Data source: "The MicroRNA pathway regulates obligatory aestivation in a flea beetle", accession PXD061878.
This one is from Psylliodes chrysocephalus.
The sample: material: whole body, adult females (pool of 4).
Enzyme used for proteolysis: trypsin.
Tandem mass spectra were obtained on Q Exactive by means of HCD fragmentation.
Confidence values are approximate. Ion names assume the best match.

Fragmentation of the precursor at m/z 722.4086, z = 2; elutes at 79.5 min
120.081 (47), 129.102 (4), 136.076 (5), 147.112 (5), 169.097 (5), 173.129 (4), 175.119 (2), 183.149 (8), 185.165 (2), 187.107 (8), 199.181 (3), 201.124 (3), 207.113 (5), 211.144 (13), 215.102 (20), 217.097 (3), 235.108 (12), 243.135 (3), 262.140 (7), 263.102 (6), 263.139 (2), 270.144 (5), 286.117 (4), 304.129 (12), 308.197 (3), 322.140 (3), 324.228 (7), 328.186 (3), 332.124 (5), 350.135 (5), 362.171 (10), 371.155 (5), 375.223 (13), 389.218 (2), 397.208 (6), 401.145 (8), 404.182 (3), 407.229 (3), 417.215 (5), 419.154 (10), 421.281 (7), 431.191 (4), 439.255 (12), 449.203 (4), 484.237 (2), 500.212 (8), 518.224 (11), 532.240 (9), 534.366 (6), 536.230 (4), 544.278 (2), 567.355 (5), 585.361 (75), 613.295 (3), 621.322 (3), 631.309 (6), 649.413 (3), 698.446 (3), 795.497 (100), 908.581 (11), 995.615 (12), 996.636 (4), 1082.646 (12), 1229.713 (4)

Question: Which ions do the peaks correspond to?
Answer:
120.081  immonium F
129.102  y1-H2O
147.112  y1
173.129  internal SI-CO
183.149  internal IP-CO
187.107  a2
201.124  internal SI
207.113  internal FS-CO
211.144  internal IP
215.102  b2
217.097  internal FS-H2O
235.108  internal FS
262.140  y2
263.102  internal DF
304.129  internal FSS-H2O
308.197  internal PIP
322.140  internal FSS
324.228  internal IPI
332.124  internal DFS-H2O
350.135  internal DFS
362.171  b3
375.223  y3
421.281  internal IPIP
431.191  b4-H2O
439.255  internal PILD
449.203  b4
518.224  b5-H2O
534.366  internal PIPIL
536.230  b5
567.355  y5-H2O
585.361  y5
631.309  b6-H2O
698.446  y6
795.497  y7
908.581  y8
995.615  y9
1082.646  y10
1229.713  y11

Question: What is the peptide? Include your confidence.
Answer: VDFSSIPIPILDK
Estimated confidence: 0.99

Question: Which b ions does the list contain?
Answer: b2, b3, b4 and b5.

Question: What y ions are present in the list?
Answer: y1, y2, y3, y5, y6, y7, y8, y9, y10 and y11.